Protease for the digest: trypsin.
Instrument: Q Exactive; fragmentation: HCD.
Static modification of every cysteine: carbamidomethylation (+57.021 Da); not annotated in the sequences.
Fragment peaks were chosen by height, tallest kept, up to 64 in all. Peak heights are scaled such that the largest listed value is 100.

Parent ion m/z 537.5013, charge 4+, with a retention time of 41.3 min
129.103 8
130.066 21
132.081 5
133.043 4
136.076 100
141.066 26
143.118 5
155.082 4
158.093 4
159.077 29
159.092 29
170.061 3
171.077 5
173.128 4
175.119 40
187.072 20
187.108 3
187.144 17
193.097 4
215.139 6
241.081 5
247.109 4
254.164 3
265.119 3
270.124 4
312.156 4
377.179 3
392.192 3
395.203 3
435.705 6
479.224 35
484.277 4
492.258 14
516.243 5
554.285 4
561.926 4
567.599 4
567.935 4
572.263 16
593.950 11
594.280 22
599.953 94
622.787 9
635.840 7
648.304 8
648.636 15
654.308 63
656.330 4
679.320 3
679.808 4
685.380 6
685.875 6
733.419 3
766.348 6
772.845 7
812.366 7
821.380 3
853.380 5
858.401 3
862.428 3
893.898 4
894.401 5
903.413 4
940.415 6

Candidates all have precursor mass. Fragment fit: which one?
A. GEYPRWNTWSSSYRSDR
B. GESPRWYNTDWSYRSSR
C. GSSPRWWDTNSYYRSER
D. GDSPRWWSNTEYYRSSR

Final answer: A, GEYPRWNTWSSSYRSDR. b and y ion matches: 14 for A, 3 for B, 1 for C and 1 for D.

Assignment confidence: 99%
Explained peaks: 175.119 = y(1) | 377.179 = y(3) | 392.192 = y(6) 2+ | 435.705 = y(7) 2+ | 479.224 = y(8) 2+ | 572.263 = y(9) 2+ | 622.787 = y(10) 2+ | 679.808 = y(11) 2+ | 772.845 = y(12) 2+ | 567.599 = y(13) 3+ | 599.953 = y(14) 3+ | 654.308 = y(15) 3+ | 187.072 = b(2) | 903.413 = b(7) | 158.093 = y(1)-NH3 | 679.320 = y(5)-NH3 | 766.348 = y(6)-NH3 | 853.380 = y(7)-NH3 | 940.415 = y(8)-NH3 | 159.077 = a(2) | 254.164 = internal PR | 554.285 = internal PRWN | 136.076 = imm(Y) | 159.092 = imm(W) | 567.935 = y(13) 3+ M+1